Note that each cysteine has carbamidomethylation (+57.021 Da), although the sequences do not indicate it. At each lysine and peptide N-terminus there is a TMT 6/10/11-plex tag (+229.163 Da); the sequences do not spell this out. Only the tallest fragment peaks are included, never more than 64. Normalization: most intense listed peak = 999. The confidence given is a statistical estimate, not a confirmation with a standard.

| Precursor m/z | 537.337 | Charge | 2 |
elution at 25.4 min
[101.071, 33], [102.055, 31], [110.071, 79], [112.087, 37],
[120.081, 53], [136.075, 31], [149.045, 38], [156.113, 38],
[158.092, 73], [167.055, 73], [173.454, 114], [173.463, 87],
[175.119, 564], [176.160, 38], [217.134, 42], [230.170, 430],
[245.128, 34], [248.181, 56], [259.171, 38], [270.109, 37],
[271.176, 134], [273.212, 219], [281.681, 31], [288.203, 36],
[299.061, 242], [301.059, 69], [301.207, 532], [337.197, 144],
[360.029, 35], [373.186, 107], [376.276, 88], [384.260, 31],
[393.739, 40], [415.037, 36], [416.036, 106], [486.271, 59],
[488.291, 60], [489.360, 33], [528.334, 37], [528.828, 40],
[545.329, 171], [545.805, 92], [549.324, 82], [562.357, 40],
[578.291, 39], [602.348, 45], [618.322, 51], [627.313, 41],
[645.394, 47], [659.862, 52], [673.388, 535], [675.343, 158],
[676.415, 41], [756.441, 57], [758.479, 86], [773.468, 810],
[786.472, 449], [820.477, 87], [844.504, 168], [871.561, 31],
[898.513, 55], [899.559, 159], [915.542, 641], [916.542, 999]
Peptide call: APFQIIR 99%
Modified residues: only the fixed ones
Monoisotopic mass: 1072.6596 Da
Matched intensity: 54%
Cleavages seen: 6 of 6
Neutral mass: 1072.659 Da
Fragment assignments:
[101.071, 33] (imm Q), [102.055, 31] (?), [110.071, 79] (?), [112.087, 37] (imm R-NH3),
[120.081, 53] (imm F), [136.075, 31] (?), [149.045, 38] (?), [156.113, 38] (?),
[158.092, 73] (y1-NH3), [167.055, 73] (?), [173.454, 114] (?), [173.463, 87] (?),
[175.119, 564] (y1), [176.160, 38] (?), [217.134, 42] (int. PF-CO), [230.170, 430] (tag ion),
[245.128, 34] (int. PF), [248.181, 56] (?), [259.171, 38] (?), [270.109, 37] (?),
[271.176, 134] (y2-NH3), [273.212, 219] (a1), [281.681, 31] (?), [288.203, 36] (y2),
[299.061, 242] (?), [301.059, 69] (?), [301.207, 532] (b1), [337.197, 144] (?),
[360.029, 35] (?), [373.186, 107] (int. PFQ), [376.276, 88] (?), [384.260, 31] (y3-NH3),
[393.739, 40] (?), [415.037, 36] (?), [416.036, 106] (?), [486.271, 59] (int. PFQI),
[488.291, 60] (?), [489.360, 33] (?), [528.334, 37] (precursor-H2O(2+)), [528.828, 40] (precursor-NH3(2+)),
[545.329, 171] (b3), [545.805, 92] (?), [549.324, 82] (?), [562.357, 40] (?),
[578.291, 39] (?), [602.348, 45] (?), [618.322, 51] (?), [627.313, 41] (?),
[645.394, 47] (a4), [659.862, 52] (?), [673.388, 535] (b4), [675.343, 158] (?),
[676.415, 41] (y5), [756.441, 57] (y6-NH3), [758.479, 86] (a5), [773.468, 810] (y6),
[786.472, 449] (b5), [820.477, 87] (?), [844.504, 168] (?), [871.561, 31] (a6),
[898.513, 55] (?), [899.559, 159] (b6), [915.542, 641] (?), [916.542, 999] (?)

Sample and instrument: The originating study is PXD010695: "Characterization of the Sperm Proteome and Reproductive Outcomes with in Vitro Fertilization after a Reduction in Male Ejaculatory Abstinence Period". The specimen is from Homo sapiens. Experimental condition: material: sperm from semen; clinical group: normal. Digest: trypsin. Recorded with HCD fragmentation (instrument: Orbitrap Fusion).